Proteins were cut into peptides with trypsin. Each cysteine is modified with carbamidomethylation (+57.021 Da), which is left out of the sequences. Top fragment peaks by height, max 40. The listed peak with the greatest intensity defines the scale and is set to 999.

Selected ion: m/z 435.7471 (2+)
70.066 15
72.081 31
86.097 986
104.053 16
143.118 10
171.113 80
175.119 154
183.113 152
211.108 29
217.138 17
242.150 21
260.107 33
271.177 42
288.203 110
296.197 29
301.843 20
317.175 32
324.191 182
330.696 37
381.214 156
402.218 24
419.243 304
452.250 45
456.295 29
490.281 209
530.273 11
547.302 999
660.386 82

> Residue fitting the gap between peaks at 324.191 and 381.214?
They sit 57.023 apart, and that matches glycine (G) (residue mass 57.021).

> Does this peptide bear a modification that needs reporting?
Yes. On the peptide: cyclisation to pyroglutamate on the N-terminus.

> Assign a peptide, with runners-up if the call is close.
(-17.03)-QVLGAMIR (secure)

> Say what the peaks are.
{"175.119": "y1", "288.203": "y2", "419.243": "y3", "490.281": "y4", "547.302": "y5", "660.386": "y6", "330.696": "y6^2", "211.108": "b2", "324.191": "b3", "381.214": "b4", "452.250": "b5", "271.177": "y2-NH3", "402.218": "y3-NH3", "530.273": "y5-NH3", "183.113": "a2", "296.197": "a3", "143.118": "internal LG-CO", "171.113": "internal LG", "242.150": "internal LGA", "260.107": "internal GAM", "72.081": "imm(V)", "86.097": "imm(L/I)", "104.053": "imm(M)"}

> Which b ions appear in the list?
b2, b3, b4 and b5.